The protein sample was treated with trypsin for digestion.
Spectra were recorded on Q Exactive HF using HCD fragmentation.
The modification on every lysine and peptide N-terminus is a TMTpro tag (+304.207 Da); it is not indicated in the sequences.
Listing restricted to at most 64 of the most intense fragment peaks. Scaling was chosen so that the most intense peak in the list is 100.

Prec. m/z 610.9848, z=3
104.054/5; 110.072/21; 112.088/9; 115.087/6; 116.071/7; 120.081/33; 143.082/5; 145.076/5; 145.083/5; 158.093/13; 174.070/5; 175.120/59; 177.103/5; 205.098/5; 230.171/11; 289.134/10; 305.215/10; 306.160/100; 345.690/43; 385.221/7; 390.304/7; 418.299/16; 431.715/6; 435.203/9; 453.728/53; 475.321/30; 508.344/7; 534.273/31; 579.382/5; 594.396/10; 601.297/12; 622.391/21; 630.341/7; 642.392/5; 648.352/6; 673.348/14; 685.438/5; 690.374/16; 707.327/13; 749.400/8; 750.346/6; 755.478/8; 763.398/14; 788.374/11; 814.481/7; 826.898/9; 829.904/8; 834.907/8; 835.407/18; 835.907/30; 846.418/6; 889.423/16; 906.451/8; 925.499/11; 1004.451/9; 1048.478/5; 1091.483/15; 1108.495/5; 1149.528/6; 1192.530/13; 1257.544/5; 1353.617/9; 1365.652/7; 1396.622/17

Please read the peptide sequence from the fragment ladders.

Precursor m/z 610.9848 at 3+ works out to 1829.933 Da neutral mass.

Start at 19.018 (water plus a proton) and follow the y series from the C-terminus:
y1 175.120: +156.102 = R
y2 306.160: +131.040 = M
y3 435.203: +129.043 = E
y4 534.273: +99.070 = V
y5 690.374: +156.101 = R
y7 906.451: +216.077 = perhaps C + L/I, or D + T, or E + S (order unknown)
From: last y ion; to: whole peptide (MH+); difference: 924.49 = residues left unassigned

b series, reading in from the N-terminus, initial value a proton (1.007):
b1 418.299: +417.292 = L/I with the terminal +304.21
b2 475.321: +57.022 = G
b3 622.391: +147.070 = F
b(n) 925.499: +303.108 = residues left unassigned

These steps get as far as LGF<gap 303.108><gap 216.077>RVEMR, leaving the gaps open. L stands for leucine or isoleucine, which have the same mass.

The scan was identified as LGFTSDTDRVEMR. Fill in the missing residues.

303.108 = TSD (calculated 303.107)
216.077 = TD (calculated 216.075)
Its calculated mass is 1829.927 Da, and the precursor gives 1829.933.

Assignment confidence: 99%
Assigned peaks: immonium M at 104.054, immonium R-NH3 at 112.088, immonium F at 120.081, y1-NH3 at 158.093, y1 at 175.120, int GF-CO at 177.103, int GF at 205.098, y2-NH3 at 289.134, tag ion at 305.215, y2 at 306.160, y5++ at 345.690, int RVE at 385.221, a1 at 390.304, b1 at 418.299, y3 at 435.203, y7++ at 453.728, b2 at 475.321, y4 at 534.273, a3 at 594.396, b3 at 622.391, y5-NH3 at 673.348, y5 at 690.374, y12++ at 707.327, b11++ at 763.398, y6-NH3 at 788.374, y7-NH3 at 889.423, y7 at 906.451, b6 at 925.499, y8-NH3 at 1004.451, y9-NH3 at 1091.483, y10-NH3 at 1192.530, y12-NH3 at 1396.622